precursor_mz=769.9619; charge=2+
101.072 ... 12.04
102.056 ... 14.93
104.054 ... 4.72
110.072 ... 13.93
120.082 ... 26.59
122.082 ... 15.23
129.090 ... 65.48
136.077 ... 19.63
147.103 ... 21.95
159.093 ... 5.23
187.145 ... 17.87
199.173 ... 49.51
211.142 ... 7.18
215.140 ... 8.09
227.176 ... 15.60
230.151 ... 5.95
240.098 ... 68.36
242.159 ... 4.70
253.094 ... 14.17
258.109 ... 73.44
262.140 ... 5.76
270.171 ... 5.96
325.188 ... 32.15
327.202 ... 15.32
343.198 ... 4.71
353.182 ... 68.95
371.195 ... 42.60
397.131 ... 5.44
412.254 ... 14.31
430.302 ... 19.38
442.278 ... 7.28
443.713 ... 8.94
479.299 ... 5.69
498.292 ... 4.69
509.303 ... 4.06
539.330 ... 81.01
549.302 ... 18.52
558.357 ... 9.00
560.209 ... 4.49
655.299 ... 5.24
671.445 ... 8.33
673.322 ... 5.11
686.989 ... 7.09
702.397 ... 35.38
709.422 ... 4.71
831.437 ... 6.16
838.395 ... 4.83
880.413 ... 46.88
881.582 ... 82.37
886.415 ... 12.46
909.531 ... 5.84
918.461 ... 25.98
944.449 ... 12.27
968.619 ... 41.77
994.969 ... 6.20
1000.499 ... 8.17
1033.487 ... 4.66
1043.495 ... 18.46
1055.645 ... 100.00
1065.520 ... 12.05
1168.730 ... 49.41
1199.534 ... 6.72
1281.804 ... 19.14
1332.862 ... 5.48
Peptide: EQLLSSPIIQGLIK (70%); alternatively EQLLSSPIIQGLLK (25%)
I/L variants: identical fragment masses.
Measured neutral mass: 1537.909 Da
Identified fragments for the leading candidate: 101.072 imm Q, 102.056 a1, 211.142 int(PI), 227.176 int(LL), 240.098 b2-H2O, 258.109 b2, 343.198 a3, 353.182 b3-H2O, 371.195 b3, 412.254 int(IIQG), 430.302 y4, 558.357 y5, 671.445 y6, 881.582 y8, 968.619 y9, 1055.645 y10, 1168.730 y11, 1281.804 y12

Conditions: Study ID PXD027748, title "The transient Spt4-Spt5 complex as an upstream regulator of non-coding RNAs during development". The sample derives from Paramecium tetraurelia. The sample: material: whole-cell extract; time: beginning of sexual cycle (meiosis); medium: WGP medium, then starved; extract: anti-FLAG immunoprecipitate. The sample was digested using trypsin. The instrument in this experiment was Q Exactive.